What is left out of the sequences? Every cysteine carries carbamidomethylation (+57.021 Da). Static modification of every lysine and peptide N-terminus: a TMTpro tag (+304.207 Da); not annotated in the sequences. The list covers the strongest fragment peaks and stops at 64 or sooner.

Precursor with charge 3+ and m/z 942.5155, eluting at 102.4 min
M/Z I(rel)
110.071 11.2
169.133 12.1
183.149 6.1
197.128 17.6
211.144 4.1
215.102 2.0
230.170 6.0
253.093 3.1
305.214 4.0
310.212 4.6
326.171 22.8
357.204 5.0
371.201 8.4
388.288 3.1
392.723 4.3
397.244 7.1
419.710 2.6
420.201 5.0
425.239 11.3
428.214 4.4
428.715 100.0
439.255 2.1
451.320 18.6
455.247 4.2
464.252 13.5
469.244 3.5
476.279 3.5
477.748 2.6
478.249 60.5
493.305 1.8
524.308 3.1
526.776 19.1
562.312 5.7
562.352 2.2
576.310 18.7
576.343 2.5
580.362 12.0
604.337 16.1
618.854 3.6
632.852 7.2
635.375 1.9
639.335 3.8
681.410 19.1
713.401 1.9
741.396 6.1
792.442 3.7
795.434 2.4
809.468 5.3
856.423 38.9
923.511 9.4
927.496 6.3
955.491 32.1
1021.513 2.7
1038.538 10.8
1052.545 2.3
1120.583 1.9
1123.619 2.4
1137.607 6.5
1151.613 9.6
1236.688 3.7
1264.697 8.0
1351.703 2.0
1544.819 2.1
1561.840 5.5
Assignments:
m/z 110.071: imm(H)
m/z 169.133: int(VP-CO)
m/z 183.149: int(IP-CO)
m/z 197.128: int(VP)
m/z 211.144: int(IP)
m/z 215.102: int(DV)
m/z 253.093: int(HD)
m/z 305.214: intact tag
m/z 310.212: int(PVI)
m/z 326.171: int(PLD)
m/z 371.201: b4 2+
m/z 419.710: b5-H2O 2+
m/z 420.201: b5-NH3 2+
m/z 425.239: int(PLDV)
m/z 428.214: int(VVDN)
m/z 428.715: b5 2+
m/z 439.255: int(IPLD)
m/z 451.320: y1
m/z 469.244: b6-H2O 2+
m/z 476.279: b2
m/z 478.249: b6 2+
m/z 524.308: int(PLDVV)
m/z 526.776: b7 2+
m/z 562.352: y2-H2O
m/z 576.310: b8 2+
m/z 576.343: a3
m/z 580.362: y2
m/z 604.337: b3
m/z 632.852: b9 2+
m/z 635.375: int(PVIPLD)
m/z 639.335: int(PLDVVD)
m/z 681.410: y3
m/z 713.401: a4
m/z 741.396: b4
m/z 792.442: y4-NH3
m/z 795.434: b12 2+
m/z 809.468: y4
m/z 856.423: b5
m/z 923.511: y5
m/z 927.496: a6
m/z 955.491: b6
m/z 1021.513: y6-NH3
m/z 1038.538: y6
m/z 1052.545: b7
m/z 1120.583: y7-NH3
m/z 1123.619: a8
m/z 1137.607: y7
m/z 1151.613: b8
m/z 1264.697: b9
m/z 1351.703: y9
m/z 1544.819: y11-NH3
m/z 1561.840: y11
Peptide call: GNQHDVPVIPLDVVDNQTEK, 99%
Mods: only the fixed ones; Mass error: +1.1 ppm; Intensity explained: 90%; From protein: Caspase-6 (CASP6, P55212); Location: 165-184; Neutral mass: 2824.525 Da; Order taken from the database: G1-N2, P10-L11

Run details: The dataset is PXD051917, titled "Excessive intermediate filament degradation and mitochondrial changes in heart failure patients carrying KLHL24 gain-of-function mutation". The sample was sourced from Homo sapiens. Proteolytic enzyme: trypsin. The spectra come from Orbitrap Exploris 480, and fragmentation was by HCD.